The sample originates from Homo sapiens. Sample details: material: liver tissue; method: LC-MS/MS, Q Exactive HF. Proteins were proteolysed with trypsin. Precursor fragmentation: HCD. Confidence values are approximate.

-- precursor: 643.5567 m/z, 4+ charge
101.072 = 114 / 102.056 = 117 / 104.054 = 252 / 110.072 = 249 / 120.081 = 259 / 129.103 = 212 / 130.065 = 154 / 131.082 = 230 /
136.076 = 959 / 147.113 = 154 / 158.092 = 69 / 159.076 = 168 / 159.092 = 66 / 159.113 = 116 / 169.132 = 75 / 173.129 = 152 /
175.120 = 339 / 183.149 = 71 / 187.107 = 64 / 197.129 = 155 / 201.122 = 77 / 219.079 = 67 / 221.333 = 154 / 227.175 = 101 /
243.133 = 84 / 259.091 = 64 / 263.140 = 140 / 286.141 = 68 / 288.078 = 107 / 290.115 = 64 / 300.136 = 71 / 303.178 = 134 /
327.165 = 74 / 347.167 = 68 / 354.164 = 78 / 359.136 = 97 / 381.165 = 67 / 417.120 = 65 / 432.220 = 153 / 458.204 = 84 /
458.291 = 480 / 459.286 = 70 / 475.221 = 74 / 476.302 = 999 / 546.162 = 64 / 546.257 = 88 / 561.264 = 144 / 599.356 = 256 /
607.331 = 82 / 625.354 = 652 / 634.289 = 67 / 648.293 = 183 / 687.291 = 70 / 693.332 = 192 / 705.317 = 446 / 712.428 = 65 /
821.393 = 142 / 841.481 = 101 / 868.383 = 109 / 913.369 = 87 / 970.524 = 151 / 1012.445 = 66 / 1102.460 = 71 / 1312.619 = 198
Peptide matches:
- SAMSVQSSLVMHPIYAYGSEEQR selected as M+1, probability 90%
Molecular formula: C110H172N30O37S2; Calculated mass: 2569.1941 Da; Cleavages seen: 11 of 22; Protein's organism: Homo sapiens; Order not fixed by the main ion series: S1-A2, S4-H12, P13-I14, Y15-A16
Peak labels:
101.072,Q immonium
102.056,E immonium
104.054,M immonium
110.072,H immonium
131.082,a2
136.076,Y immonium
158.092,y1-17
159.076,b2
175.120,y1
290.115,b3
303.178,y2
359.136,b4-18
432.220,y3
458.204,b5-18
561.264,y4
648.293,y5
705.317,y6
868.383,y7
1102.460,y9
1312.619,y11